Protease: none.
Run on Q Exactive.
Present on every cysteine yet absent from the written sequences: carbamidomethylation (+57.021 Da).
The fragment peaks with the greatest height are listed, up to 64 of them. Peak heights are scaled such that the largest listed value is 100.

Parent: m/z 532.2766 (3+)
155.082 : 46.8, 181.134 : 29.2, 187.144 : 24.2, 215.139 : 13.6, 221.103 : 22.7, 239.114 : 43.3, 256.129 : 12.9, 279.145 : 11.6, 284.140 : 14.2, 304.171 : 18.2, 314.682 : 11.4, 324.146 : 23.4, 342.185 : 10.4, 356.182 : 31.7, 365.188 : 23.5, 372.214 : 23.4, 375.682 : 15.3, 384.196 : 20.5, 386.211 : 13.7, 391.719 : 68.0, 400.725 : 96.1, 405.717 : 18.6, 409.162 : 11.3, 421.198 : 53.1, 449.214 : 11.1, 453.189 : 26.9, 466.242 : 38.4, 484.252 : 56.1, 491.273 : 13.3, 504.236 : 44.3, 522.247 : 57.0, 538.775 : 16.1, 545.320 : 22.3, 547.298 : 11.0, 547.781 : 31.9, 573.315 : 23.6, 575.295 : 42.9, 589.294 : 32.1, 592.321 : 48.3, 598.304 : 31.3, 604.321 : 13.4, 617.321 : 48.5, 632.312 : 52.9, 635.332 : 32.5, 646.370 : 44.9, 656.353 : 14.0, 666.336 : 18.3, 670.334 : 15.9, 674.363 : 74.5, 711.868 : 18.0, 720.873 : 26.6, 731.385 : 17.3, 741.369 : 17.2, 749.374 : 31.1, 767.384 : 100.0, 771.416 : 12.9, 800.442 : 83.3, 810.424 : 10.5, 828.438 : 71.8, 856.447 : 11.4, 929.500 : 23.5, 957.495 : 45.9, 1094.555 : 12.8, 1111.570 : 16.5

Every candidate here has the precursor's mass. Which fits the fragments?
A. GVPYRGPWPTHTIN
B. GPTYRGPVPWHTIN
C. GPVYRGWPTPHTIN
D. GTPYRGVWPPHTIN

B, peptide GPTYRGPVPWHTIN.

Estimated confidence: firm
Fragment annotation: 767.384 [y6], 800.442 [a8], 828.438 [b8], 522.247 [int(PWHT)], 484.252 [y4], 421.198 [int(PWH)], 632.312 [b6], 617.321 [int(PVPWH)], 155.082 [b2], 575.295 [b5], 466.242 [y4-H2O], 635.332 [int(PWHTI)], 547.781 [b10-NH3²⁺], 356.182 [b7-H2O²⁺], 749.374 [y6-H2O], 720.873 [y12²⁺], 365.188 [b7²⁺], 384.196 [y6²⁺], 405.717 [b8-H2O²⁺], 666.336 [b12-H2O²⁺], 711.868 [y12-H2O²⁺], 1111.570 [b10], 670.334 [y5], 375.682 [y6-NH3²⁺], 604.321 [a6], 256.129 [b3], 279.145 [b5-H2O²⁺], 547.298 [a5], 810.424 [b8-H2O]